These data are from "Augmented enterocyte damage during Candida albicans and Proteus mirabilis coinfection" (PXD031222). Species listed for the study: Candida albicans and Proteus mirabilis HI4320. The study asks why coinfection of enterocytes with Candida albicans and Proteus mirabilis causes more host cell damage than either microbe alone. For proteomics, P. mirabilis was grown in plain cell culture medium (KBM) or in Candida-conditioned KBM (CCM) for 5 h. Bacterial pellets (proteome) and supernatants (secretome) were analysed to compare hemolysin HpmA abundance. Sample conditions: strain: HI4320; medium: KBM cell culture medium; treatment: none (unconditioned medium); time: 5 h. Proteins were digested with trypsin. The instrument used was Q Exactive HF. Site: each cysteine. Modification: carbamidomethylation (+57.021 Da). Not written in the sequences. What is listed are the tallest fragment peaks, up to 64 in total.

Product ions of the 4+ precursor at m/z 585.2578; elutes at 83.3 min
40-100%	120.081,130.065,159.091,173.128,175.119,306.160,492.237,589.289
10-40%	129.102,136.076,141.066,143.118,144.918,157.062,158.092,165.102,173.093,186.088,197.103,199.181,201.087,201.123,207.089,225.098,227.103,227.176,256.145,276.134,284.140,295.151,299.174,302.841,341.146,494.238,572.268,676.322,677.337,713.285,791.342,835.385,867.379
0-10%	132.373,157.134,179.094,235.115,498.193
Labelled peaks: 589.289 y4, 173.128 a2, 175.119 y1, 492.237 y3, 159.091 immonium W, 306.160 y2, 225.098 SH internal, 201.123 b2, 341.146 PEN internal, 158.092 y1-NH3, 284.140 PW internal, 676.322 y5, 256.145 PW-CO internal, 835.385 b7, 227.103 PE internal, 572.268 y4-NH3, 207.089 SH-H2O internal, 295.151 y4²⁺, 197.103 SH-CO internal, 713.285 PENWGE internal, 791.342 y6, 494.238 b5-H2O
Proposed sequence: TVSHSWHPENWGEDSPWMR
P(correct): 0.90
Formula: C104H140N30O31S | Calculated mass: 2337.0021 Da | Species: Proteus mirabilis | Neutral mass: 2337.002 Da | Stretches of unproven order: T1-V2, S3-H7, P8-E13